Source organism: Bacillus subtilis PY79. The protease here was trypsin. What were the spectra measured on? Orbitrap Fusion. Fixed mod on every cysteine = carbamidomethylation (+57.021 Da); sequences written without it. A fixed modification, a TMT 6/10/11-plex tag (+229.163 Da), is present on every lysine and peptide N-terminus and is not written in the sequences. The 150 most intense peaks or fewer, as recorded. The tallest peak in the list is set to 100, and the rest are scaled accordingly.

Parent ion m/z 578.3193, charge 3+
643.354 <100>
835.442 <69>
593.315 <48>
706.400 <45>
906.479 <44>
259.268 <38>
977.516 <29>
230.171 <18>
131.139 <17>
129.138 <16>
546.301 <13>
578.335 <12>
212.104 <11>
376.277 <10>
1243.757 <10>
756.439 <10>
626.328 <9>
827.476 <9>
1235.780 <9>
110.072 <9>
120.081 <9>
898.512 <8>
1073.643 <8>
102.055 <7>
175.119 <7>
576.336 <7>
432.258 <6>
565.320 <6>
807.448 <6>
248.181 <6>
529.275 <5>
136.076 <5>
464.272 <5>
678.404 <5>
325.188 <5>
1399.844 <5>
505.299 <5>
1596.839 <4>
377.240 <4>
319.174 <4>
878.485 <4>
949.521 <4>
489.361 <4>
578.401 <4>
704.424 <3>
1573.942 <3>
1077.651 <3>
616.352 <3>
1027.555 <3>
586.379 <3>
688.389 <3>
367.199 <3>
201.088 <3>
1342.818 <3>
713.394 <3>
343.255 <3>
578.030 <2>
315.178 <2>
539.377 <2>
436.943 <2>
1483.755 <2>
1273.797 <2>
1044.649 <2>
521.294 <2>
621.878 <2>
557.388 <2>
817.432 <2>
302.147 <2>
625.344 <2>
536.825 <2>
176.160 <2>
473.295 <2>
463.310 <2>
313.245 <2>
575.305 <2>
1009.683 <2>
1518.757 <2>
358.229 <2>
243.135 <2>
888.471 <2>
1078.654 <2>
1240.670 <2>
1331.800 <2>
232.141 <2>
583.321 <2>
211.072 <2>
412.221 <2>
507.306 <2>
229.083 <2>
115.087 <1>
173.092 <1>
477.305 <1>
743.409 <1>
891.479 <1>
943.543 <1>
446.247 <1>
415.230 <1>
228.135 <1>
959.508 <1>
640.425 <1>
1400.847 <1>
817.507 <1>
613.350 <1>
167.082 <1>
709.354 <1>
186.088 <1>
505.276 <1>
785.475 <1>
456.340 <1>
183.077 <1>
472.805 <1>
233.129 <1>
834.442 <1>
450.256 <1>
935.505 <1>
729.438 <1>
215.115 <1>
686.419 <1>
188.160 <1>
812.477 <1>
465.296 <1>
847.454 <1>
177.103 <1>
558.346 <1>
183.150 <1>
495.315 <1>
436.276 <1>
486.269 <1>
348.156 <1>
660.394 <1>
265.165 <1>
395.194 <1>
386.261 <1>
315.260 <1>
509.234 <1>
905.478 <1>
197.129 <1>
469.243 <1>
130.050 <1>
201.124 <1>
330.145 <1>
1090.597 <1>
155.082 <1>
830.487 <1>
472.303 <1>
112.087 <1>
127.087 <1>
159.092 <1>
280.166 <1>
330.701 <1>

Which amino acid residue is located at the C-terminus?
Residue: arginine (R).

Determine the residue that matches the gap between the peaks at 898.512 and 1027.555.
With a residue mass of 129.043, glutamate (E) matches the gap of 129.043.

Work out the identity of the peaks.
y1 +R at 175.119; y2 +G at 232.141; y3 +S at 319.174; y4 +L at 432.258; y5 +N at 546.301; y6 +P at 643.354; y7 +L at 756.439; y8 +A at 827.476; y9 +A at 898.512; y10 +E at 1027.555; b1 +F at 377.240; b2 +S at 464.272; b3 +E at 593.315; b4 +I at 706.400; b5 +E at 835.442; b6 +A at 906.479; b7 +A at 977.516; b8 +L at 1090.597; y2-NH3 at 215.115; y3-NH3 at 302.147; y4-NH3 at 415.230; y5-NH3 at 529.275; y6-H2O at 625.344; y6-NH3 at 626.328; y10-H2O++ at 505.276; b3-H2O at 575.305; b4-H2O at 688.389; b5-H2O at 817.432; b6-H2O at 888.471; b7-H2O at 959.508; a2 at 436.276; a3 at 565.320; a4 at 678.404; a5 at 807.448; a6 at 878.485; a7 at 949.521; EA-CO internal at 173.092; EA-H2O internal at 183.077; EA internal at 201.088; LS internal at 201.124; PN internal at 212.104; NL internal at 228.135; EI internal at 243.135; LPN internal at 325.188; PNLS internal at 412.221; PNLSG internal at 469.243; immonium E at 102.055; immonium R-NH3 at 112.087; immonium F at 120.081; tag ion at 230.171; reporter at 129.138; reporter at 131.139

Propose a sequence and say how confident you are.
FSEIEAALPNLSGR
Conf.: 0.99

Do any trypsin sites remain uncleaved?
Missed sites: 0.

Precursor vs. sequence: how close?
From the calculated m/z, 578.3192, an error of +0.1 ppm follows.

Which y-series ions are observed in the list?
y1, y2, y3, y4, y5, y6, y7, y8, y9 and y10.

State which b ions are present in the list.
b1, b2, b3, b4, b5, b6, b7 and b8.